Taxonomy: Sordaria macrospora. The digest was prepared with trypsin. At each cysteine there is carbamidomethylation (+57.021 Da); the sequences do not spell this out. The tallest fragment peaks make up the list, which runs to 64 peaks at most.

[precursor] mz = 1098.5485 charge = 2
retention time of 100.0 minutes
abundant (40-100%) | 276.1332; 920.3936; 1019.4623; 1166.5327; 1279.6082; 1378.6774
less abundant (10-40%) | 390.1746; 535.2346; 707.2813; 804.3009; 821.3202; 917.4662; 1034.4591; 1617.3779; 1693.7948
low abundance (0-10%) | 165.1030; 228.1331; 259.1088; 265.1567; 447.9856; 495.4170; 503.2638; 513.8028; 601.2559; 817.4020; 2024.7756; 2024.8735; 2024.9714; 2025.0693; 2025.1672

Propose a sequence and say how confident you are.
- FQNIDSLVLFVVNGDGDSEK | 99%

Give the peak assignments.
1279.6082,y12
1166.5327,y11
920.3936,y9
1378.6774,y13
1019.4623,y10
276.1332,b2
821.3202,y8
1693.7948,y16
707.2813,y7
535.2346,y5
390.1746,b3
917.4662,b8
804.3009,y8-17
259.1088,b2-17
228.1331,int(NI)
601.2559,b5-17
503.2638,b4

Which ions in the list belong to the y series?
y5, y7, y8, y9, y10, y11, y12, y13 and y16.